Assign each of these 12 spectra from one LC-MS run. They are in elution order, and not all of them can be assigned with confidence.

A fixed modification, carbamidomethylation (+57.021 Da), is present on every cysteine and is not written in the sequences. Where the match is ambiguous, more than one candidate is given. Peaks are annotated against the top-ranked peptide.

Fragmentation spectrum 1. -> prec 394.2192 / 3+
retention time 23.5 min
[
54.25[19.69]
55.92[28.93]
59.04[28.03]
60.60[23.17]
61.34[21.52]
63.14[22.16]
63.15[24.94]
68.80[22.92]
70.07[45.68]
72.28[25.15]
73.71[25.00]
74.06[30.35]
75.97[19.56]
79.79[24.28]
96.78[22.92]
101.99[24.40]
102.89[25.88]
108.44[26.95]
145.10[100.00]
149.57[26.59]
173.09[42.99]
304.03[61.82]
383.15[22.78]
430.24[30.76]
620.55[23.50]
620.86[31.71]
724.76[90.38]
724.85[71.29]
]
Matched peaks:
imm P: 70.07
a1: 74.06
a2: 145.10
b2: 173.09
y4: 430.24
Best candidate: TATAVAHVTPGR
Match confidence: about even, 60%
Competing matches: another sequence or form (about even, 40%)

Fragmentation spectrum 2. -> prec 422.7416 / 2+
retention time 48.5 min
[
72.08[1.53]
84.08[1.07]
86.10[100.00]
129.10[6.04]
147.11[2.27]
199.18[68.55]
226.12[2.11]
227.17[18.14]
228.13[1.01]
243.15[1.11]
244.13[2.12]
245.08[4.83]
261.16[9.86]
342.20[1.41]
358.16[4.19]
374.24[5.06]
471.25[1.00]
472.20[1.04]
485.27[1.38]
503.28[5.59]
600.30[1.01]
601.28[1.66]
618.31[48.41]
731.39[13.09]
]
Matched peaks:
imm K-NH3: 84.08
imm L/I: 86.10
y1-H2O: 129.10
y1: 147.11
a2: 199.18
b2: 227.17
internal-LN: 228.13
y2-H2O: 243.15
y2-NH3: 244.13
internal-DE: 245.08
y2: 261.16
b3: 342.20
internal-LDE: 358.16
y3: 374.24
b4: 471.25
internal-DELN: 472.20
y4-H2O: 485.27
y4: 503.28
y5-H2O: 600.30
y5-NH3: 601.28
y5: 618.31
y6: 731.39
Best candidate: LLDELNK
Match confidence: almost certain, 98%
Competing matches: -
Residues the ladder does not order: none

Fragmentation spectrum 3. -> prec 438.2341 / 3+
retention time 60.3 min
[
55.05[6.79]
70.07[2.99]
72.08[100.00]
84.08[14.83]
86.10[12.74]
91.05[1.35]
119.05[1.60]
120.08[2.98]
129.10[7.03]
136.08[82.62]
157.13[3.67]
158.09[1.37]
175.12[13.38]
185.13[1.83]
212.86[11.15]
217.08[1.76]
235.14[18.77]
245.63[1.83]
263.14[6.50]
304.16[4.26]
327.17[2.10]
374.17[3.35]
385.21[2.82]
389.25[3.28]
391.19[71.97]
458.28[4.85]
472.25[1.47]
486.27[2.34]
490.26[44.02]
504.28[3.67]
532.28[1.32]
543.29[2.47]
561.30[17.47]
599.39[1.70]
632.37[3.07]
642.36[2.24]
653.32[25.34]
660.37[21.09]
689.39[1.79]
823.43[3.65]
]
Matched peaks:
imm V: 72.08
imm K-NH3: 84.08
imm L/I: 86.10
imm F: 120.08
imm Y: 136.08
y1-NH3: 158.09
y1: 175.12
internal-SE: 217.08
internal-VY-CO: 235.14
y4++: 245.63
internal-VY: 263.14
y2: 304.16
y5++: 327.17
y3-NH3: 374.17
internal-LDGV: 385.21
b3: 389.25
y3: 391.19
y4-H2O: 472.25
b4-H2O: 486.27
y4: 490.26
b4: 504.28
b5-H2O: 543.29
b5: 561.30
a6: 632.37
b6-H2O: 642.36
y5: 653.32
b6: 660.37
b7: 823.43
Best candidate: KFLDGVYVSER
Match confidence: almost certain, 99%
Competing matches: -
Species: Cryptococcus neoformans | Residues the ladder does not order: K1-L3

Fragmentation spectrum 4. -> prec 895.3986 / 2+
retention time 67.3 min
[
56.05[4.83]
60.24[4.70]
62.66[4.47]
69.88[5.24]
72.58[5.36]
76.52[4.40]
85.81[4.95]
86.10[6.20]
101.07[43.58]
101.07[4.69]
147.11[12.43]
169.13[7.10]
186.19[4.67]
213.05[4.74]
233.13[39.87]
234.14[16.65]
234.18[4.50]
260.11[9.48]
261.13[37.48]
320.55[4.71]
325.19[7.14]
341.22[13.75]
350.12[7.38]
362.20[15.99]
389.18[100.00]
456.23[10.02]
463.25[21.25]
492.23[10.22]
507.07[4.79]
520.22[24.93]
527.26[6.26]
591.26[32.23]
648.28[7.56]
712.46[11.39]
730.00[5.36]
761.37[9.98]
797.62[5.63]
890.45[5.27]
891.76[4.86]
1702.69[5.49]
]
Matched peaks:
imm L/I: 86.10
imm Q: 101.07
y1: 147.11
a2: 233.13
y2: 234.14
internal-QM: 260.11
b2: 261.13
b3-CH4SO: 325.19
y3: 362.20
b3: 389.18
b4-CH4SO: 456.23
y4: 463.25
a4: 492.23
b4: 520.22
b5-CH4SO: 527.26
b5: 591.26
b6: 648.28
b7: 761.37
Best candidate: M[Oxidation]LQMAGIQDCYTQSK
Match confidence: almost certain, 99%
Competing matches: -
Species: Cryptococcus neoformans | Residues the ladder does not order: M1-L2, Q8-Y11

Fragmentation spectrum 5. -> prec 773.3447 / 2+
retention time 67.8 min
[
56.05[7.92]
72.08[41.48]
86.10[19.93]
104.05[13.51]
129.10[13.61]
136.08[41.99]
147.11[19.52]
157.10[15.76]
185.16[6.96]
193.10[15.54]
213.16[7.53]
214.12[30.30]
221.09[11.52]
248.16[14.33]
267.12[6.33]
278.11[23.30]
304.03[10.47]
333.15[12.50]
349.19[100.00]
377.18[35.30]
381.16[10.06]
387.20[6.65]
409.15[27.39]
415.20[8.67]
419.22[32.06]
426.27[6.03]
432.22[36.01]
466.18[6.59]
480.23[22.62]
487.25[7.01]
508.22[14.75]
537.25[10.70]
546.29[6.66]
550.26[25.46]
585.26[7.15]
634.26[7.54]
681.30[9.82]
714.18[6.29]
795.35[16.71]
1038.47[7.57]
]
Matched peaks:
imm V: 72.08
imm M: 104.05
a2: 129.10
imm Y: 136.08
y1: 147.11
b2: 157.10
internal-GY-CO: 193.10
b3: 214.12
internal-GY: 221.09
y2: 248.16
internal-GGY: 278.11
a4: 349.19
b4: 377.18
internal-GGYM: 409.15
y4: 419.22
a5: 480.23
b5: 508.22
y5: 550.26
y11++: 585.26
b7-H2O: 634.26
y6: 681.30
y7: 795.35
y10: 1038.47
Best candidate: VGGYMGSVNMMGNTK
Match confidence: almost certain, 99%
Competing matches: -
Species: Cryptococcus neoformans | Residues the ladder does not order: V1-G2, G6-V8, G12-N13

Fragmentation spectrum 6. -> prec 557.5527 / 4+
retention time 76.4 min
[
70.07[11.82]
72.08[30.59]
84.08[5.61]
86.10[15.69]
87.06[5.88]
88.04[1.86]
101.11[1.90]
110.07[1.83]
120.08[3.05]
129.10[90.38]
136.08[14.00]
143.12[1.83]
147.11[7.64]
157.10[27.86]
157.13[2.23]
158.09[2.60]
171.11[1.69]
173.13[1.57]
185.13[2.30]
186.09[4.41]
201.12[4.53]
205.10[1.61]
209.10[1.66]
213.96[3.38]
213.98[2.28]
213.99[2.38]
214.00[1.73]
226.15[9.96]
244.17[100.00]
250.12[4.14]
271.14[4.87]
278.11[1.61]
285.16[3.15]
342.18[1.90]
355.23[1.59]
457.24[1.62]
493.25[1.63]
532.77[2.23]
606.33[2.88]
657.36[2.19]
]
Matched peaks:
imm P: 70.07
imm V: 72.08
imm K-NH3: 84.08
imm L/I: 86.10
imm N: 87.06
imm D: 88.04
imm K: 101.11
imm H: 110.07
imm F: 120.08
a2: 129.10
imm Y: 136.08
internal-AV-CO: 143.12
y1: 147.11
b2: 157.10
internal-LA-CO: 157.13
internal-NA-CO: 158.09
internal-AV: 171.11
internal-VT-CO: 173.13
internal-LA: 185.13
internal-NA: 186.09
internal-VT: 201.12
internal-AH: 209.10
y2-H2O: 226.15
y2: 244.17
b3: 271.14
internal-VNA: 285.16
b4: 342.18
internal-NVKD: 457.24
Best candidate: GVNAVAHLASPFYVTNVKDPK
Match confidence: highly likely, 90%
Competing matches: -
Species: Cryptococcus neoformans | Residues the ladder does not order: G1-V2, V5-D19

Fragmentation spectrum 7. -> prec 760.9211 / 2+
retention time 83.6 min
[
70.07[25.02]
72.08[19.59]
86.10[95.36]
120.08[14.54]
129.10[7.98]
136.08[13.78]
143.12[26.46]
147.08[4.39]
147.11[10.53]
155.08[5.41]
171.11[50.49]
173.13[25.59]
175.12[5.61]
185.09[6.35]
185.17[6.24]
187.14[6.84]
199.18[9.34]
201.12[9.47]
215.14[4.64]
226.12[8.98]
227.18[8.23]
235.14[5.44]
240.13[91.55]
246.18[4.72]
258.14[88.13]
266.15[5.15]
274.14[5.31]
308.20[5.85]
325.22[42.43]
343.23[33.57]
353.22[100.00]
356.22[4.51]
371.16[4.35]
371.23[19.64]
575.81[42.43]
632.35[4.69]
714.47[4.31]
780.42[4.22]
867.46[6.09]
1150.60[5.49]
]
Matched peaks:
imm P: 70.07
imm V: 72.08
imm L/I: 86.10
y1-H2O: 129.10
imm Y: 136.08
a2: 143.12
y1: 147.11
b2: 171.11
internal-SI-CO: 173.13
internal-PS: 185.09
internal-SI: 201.12
b3-H2O: 240.13
y2: 246.18
b3: 258.14
internal-SVS: 274.14
a4: 343.23
b4-H2O: 353.22
b4: 371.23
y11++: 575.81
y12++: 632.35
y7: 780.42
y8: 867.46
y11: 1150.60
Best candidate: AVSIPSVSGNLSYVK
Match confidence: almost certain, 99%
Competing matches: -
Species: Cryptococcus neoformans | Residues the ladder does not order: A1-V2, P5-V7, G9-Y13

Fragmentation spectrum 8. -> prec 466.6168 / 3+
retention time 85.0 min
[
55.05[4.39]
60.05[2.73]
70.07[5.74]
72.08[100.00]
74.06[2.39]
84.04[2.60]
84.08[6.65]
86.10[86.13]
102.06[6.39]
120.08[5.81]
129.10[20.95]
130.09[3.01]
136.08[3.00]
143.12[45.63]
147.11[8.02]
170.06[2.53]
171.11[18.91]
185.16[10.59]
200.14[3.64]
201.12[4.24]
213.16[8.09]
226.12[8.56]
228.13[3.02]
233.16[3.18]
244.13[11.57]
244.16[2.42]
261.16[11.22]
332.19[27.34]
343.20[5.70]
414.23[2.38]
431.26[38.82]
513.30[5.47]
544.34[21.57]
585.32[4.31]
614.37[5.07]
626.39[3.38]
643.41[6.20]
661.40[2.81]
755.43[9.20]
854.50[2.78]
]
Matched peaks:
imm V: 72.08
y1++: 74.06
imm E-H2O: 84.04
imm K-NH3: 84.08
imm L/I: 86.10
imm E: 102.06
y1-H2O: 129.10
y1-NH3: 130.09
a2: 143.12
y1: 147.11
b2: 171.11
internal-VL-CO: 185.16
internal-VL: 213.16
y2-NH3: 244.13
y2: 261.16
y3: 332.19
internal-VDK: 343.20
b4: 414.23
y4: 431.26
b5: 513.30
y5: 544.34
y11++: 614.37
b6: 626.39
y6: 643.41
b7: 755.43
b8: 854.50
Best candidate: AVDKVLEVLVANK
Match confidence: almost certain, 99%
Competing matches: -
Species: Cryptococcus neoformans | Residues the ladder does not order: A1-V2, D3-K4

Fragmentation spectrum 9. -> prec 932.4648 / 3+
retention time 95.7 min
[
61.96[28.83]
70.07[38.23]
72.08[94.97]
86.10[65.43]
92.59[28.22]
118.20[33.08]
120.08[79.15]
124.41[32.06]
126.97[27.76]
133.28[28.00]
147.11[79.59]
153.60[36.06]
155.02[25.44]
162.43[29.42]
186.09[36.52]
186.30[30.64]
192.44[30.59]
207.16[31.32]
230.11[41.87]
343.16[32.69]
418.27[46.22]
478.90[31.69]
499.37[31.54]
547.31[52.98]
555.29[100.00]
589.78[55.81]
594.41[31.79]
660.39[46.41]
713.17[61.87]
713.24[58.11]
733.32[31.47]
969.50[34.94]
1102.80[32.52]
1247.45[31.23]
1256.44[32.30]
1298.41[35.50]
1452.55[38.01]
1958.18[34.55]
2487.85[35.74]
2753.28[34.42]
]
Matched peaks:
imm P: 70.07
imm V: 72.08
imm L/I: 86.10
imm F: 120.08
y1: 147.11
internal-VDQ: 343.16
y4: 418.27
y5: 547.31
b11++: 589.78
y6: 660.39
Best candidate: EAPIHADAPEFVDQSTQAEVLETGIK
Match confidence: about even, 60%
Competing matches: another sequence or form (about even, 40%)

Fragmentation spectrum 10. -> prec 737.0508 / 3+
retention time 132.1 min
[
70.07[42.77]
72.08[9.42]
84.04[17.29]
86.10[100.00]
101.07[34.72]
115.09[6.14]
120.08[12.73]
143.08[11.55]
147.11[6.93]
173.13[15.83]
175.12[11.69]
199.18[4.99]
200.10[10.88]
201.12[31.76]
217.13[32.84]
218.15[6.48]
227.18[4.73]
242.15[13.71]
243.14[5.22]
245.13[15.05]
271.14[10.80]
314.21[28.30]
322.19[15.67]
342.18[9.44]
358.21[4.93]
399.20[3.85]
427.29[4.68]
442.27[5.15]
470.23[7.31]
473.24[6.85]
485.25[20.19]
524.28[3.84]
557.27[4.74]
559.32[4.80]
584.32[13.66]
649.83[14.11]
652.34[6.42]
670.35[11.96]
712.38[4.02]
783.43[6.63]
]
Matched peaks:
imm P: 70.07
imm V: 72.08
imm Q-NH3: 84.04
imm L/I: 86.10
imm Q: 101.07
a2: 115.09
imm F: 120.08
b2: 143.08
internal-SL-CO: 173.13
y1: 175.12
internal-LI-CO: 199.18
b3: 200.10
internal-SL: 201.12
internal-PF-CO: 217.13
internal-LI: 227.18
internal-IQ: 242.15
a4: 243.14
internal-PF: 245.13
b4: 271.14
internal-SLI: 314.21
y2: 322.19
b5: 342.18
internal-PFL: 358.21
internal-QSLI: 442.27
b6: 470.23
internal-PFLD: 473.24
y3: 485.25
b7: 557.27
y4: 584.32
y10++: 649.83
b8-H2O: 652.34
b8: 670.35
y5: 712.38
b9: 783.43
Best candidate: AAGAAQSLIQPFLDNQVYFR
Match confidence: almost certain, 99%
Competing matches: -
Species: Cryptococcus neoformans | Residues the ladder does not order: P11-N15

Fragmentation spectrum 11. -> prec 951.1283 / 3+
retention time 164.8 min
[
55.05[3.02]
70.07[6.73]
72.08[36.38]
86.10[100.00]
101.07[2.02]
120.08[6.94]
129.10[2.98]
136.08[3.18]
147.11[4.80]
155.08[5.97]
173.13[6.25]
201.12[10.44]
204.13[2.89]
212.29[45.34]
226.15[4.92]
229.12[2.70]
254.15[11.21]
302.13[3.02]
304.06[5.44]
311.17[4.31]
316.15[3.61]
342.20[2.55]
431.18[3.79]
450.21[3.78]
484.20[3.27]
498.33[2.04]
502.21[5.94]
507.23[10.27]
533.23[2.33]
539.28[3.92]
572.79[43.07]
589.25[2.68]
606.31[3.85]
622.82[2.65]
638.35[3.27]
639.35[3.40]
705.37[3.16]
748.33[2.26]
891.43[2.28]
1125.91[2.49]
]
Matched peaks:
imm P: 70.07
imm V: 72.08
imm L/I: 86.10
imm F: 120.08
internal-PG: 155.08
a2: 173.13
b2: 201.12
internal-LD: 229.12
internal-VPG: 254.15
internal-SVD: 302.13
internal-PGVG: 311.17
b3: 316.15
internal-DLL: 342.20
b4: 431.18
y4: 450.21
b5-H2O: 484.20
b5: 502.21
y5: 507.23
internal-PGVGEV: 539.28
y12++: 572.79
b6: 589.25
y6: 606.31
y7: 705.37
y9: 891.43
Best candidate: SLDDASDFTESVDLLVPGVGEVVGGSMR
Match confidence: highly likely, 90%
Competing matches: -
Species: Cryptococcus neoformans | Residues the ladder does not order: S1-L2, D7-V16, P17-V19, G20-E21, G25-R28

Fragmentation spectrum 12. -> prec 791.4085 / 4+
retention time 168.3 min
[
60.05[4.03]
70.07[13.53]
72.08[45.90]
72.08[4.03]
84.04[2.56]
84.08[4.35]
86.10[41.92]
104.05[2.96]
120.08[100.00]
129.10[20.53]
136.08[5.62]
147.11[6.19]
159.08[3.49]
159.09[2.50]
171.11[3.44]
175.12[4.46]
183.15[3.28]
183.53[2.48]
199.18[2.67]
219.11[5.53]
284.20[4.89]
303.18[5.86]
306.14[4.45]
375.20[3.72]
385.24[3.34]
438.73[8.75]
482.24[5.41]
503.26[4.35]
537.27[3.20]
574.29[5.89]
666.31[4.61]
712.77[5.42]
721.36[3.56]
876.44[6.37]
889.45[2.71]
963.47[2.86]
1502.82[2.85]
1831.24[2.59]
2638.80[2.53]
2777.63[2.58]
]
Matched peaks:
imm S: 60.05
imm P: 70.07
imm V: 72.08
imm E-H2O: 84.04
imm K-NH3: 84.08
imm L/I: 86.10
imm F: 120.08
y1-H2O: 129.10
imm Y: 136.08
y1: 147.11
internal-AS: 159.08
a2: 199.18
internal-FA: 219.11
internal-FAS: 306.14
y7++: 438.73
y8++: 482.24
y4: 537.27
y5: 666.31
y7: 876.44
y8: 963.47
Best candidate: LIKPDVTIPIHFDDYDVFASPLEDFQK
Match confidence: about even, 60%
Competing matches: another sequence or form (about even, 40%)

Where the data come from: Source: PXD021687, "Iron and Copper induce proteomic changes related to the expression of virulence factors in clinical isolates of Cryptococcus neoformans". Source organism: Cryptococcus neoformans VNI. The sample: strain: clinical isolate 2807 (VNI); material: cytoplasmic protein extract of yeast cells; medium: minimal medium. For digestion, trypsin was used. Spectrometer: Q Exactive HF.